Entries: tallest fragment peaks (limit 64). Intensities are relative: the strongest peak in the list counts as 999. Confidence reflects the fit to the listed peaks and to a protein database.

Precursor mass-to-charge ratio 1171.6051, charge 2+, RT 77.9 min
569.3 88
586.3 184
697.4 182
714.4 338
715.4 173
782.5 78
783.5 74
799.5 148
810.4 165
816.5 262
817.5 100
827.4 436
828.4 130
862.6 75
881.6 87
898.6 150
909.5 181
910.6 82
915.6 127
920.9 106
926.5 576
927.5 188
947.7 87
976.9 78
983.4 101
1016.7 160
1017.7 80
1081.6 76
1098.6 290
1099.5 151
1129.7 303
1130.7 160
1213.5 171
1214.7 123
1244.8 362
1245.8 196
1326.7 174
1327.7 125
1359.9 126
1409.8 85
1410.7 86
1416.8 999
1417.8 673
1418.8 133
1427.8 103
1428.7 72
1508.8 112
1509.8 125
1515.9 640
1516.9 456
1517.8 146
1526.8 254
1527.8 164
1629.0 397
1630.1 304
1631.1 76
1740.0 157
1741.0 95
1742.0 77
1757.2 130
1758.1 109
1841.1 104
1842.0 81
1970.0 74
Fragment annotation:
mz,ion
816.5,y7
915.6,y8 +V
1016.7,y9 +T
1129.7,y10 +L
1244.8,y11 +D
1359.9,y12 +D
1416.8,y13 +G
1515.9,y14 +V
1629.0,y15 +I
947.7,y17^2 +HQ
586.3,b5
714.4,b6 +Q
827.4,b7 +I
926.5,b8 +V
983.4,b9 +G
1098.6,b10 +D
1213.5,b11 +D
1326.7,b12 +L
1427.8,b13 +T
1526.8,b14 +V
1841.1,b17 +TNV
1970.0,b18 +E
1740.0,y16-NH3
569.3,b5-NH3
810.4,b7-NH3
909.5,b8-NH3
1081.6,b10-NH3
1410.7,b13-NH3
1508.8,b14-H2O
1509.8,b14-NH3
862.6,b16-H2O^2
697.4,b6-NH3 or y6-H2O
799.5,y7-NH3 or a7
898.6,a8 or y8-NH3
817.5,y7 M+1
828.4,b7 M+1
910.6,b8-NH3 M+1
927.5,b8 M+1
1017.7,y9 M+1
1099.5,b10 M+1
1130.7,y10 M+1
1214.7,b11 M+1
1245.8,y11 M+1
1327.7,b12 M+1
1417.8,y13 M+1
1428.7,b13 M+1
1516.9,y14 M+1
1527.8,b14 M+1
1630.1,y15 M+1
1741.0,y16-NH3 M+1
1842.0,b17 M+1
Proposed sequence: YGNNHQIVGDDLTVTNVEILK
Assignment confidence: secure
PTMs: none
Theoretical neutral mass: 2341.1914 Da
Backbone bonds with an ion: 13 of 20
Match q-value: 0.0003
Protein's organism: Mesomycoplasma hyopneumoniae
Order not shown by the fragments: Y1-N4, T15-V17, I19-K21

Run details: Species listed for the study: Mesomycoplasma hyopneumoniae 232 and Mycoplasma feriruminatoris. Sample details: strain: 232; material: cells; medium: Hayflick medium without glucose with 0.5% sodium pyruvate; time: 48 h growth. Proteolysis was carried out with trypsin. Instrument = LTQ Orbitrap Velos; fragmentation = CID. Fragment tolerance: 0.5 m/z.